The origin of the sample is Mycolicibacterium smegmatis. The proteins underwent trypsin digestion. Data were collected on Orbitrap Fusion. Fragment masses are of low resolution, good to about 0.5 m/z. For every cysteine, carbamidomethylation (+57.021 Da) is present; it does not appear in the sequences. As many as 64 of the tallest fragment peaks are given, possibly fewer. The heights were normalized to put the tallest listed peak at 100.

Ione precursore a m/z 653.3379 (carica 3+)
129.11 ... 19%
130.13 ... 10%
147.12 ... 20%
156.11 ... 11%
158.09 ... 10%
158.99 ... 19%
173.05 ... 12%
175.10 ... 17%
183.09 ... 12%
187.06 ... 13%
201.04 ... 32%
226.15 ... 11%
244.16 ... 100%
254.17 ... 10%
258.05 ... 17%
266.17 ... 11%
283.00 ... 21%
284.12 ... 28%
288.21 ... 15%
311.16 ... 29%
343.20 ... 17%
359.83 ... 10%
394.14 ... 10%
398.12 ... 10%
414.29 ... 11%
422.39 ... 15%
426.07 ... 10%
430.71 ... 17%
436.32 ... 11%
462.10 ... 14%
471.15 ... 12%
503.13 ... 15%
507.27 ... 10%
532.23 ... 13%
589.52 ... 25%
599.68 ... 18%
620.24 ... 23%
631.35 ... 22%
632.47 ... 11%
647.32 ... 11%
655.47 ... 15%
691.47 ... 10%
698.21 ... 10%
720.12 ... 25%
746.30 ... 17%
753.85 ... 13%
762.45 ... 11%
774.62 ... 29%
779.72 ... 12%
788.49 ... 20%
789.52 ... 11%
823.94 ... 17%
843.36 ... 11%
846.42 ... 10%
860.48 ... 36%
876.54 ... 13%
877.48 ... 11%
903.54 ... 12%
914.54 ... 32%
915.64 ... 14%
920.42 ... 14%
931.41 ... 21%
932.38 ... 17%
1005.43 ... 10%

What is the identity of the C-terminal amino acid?
Lysine, written K.

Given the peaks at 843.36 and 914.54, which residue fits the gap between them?
Subtraction gives 71.18, which matches the residue mass of alanine (A) (71.04).

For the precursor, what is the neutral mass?
1956.992 Da = 3 × (m/z − 1.00728).

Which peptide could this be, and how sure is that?
ARIEEFNALAGHEHVHK, probability 0.99

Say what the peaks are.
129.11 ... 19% y1-18
130.13 ... 10% ?
147.12 ... 20% y1
156.11 ... 11% ?
158.09 ... 10% ?
158.99 ... 19% ?
173.05 ... 12% ?
175.10 ... 17% ?
183.09 ... 12% ?
187.06 ... 13% ?
201.04 ... 32% ?
226.15 ... 11% ?
244.16 ... 100% ?
254.17 ... 10% ?
258.05 ... 17% ?
266.17 ... 11% y2-18
283.00 ... 21% ?
284.12 ... 28% y2
288.21 ... 15% ?
311.16 ... 29% ?
343.20 ... 17% ?
359.83 ... 10% ?
394.14 ... 10% ?
398.12 ... 10% ?
414.29 ... 11% ?
422.39 ... 15% ?
426.07 ... 10% ?
430.71 ... 17% b7^2
436.32 ... 11% ?
462.10 ... 14% ?
471.15 ... 12% ?
503.13 ... 15% ?
507.27 ... 10% ?
532.23 ... 13% ?
589.52 ... 25% ?
599.68 ... 18% ?
620.24 ... 23% ?
631.35 ... 22% y5-18
632.47 ... 11% y5-18 iso1
647.32 ... 11% ?
655.47 ... 15% b12^2
691.47 ... 10% ?
698.21 ... 10% ?
720.12 ... 25% b13^2
746.30 ... 17% b6
753.85 ... 13% ?
762.45 ... 11% ?
774.62 ... 29% ?
779.72 ... 12% ?
788.49 ... 20% b14^2
789.52 ... 11% ?
823.94 ... 17% ?
843.36 ... 11% y7
846.42 ... 10% ?
860.48 ... 36% b7
876.54 ... 13% ?
877.48 ... 11% ?
903.54 ... 12% ?
914.54 ... 32% y8
915.64 ... 14% y8 iso1
920.42 ... 14% ?
931.41 ... 21% b8
932.38 ... 17% ?
1005.43 ... 10% ?

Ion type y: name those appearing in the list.
y1, y2, y7 and y8.

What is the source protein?
Adenylosuccinate lyase (purB, A0R4I6), residues 82 to 98.

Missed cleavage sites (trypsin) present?
Uncut after R2; total 1.